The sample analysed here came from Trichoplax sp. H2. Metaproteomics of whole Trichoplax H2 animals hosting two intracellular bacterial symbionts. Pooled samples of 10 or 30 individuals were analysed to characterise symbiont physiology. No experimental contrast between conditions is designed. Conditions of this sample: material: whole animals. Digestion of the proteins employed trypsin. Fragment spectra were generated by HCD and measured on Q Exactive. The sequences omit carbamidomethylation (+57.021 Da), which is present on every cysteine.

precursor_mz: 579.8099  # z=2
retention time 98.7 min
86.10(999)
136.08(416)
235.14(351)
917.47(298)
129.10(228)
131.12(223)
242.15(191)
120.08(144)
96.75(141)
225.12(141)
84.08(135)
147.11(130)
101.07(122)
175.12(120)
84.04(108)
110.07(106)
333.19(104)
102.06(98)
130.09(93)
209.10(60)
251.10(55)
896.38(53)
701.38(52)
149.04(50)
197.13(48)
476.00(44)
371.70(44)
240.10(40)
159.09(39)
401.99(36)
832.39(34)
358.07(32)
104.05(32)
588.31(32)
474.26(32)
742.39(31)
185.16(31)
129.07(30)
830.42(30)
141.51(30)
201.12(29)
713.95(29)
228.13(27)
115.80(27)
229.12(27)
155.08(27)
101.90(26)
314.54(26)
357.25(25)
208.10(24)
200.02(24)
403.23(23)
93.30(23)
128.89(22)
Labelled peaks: y1 +R = 175.12 | y3 +VE = 403.23 | y4 +A = 474.26 | y5 +N = 588.31 | y6 +L = 701.38 | y7 +E = 830.42 | y8 +S = 917.47 | b2 +LQ = 242.15 | b2-NH3 = 225.12 | imm(E-H2O) = 84.04 | imm(L/I) = 86.10 | imm(Q) = 101.07 | imm(E) = 102.06
What it could be: {"LQSELNAVER": 0.99}
Modifications: none
Explained intensity: 42%
Cleavages seen: 7 of 9
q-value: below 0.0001
Neutral mass: 1157.605 Da
Order not shown by the fragments: L1-Q2, V8-E9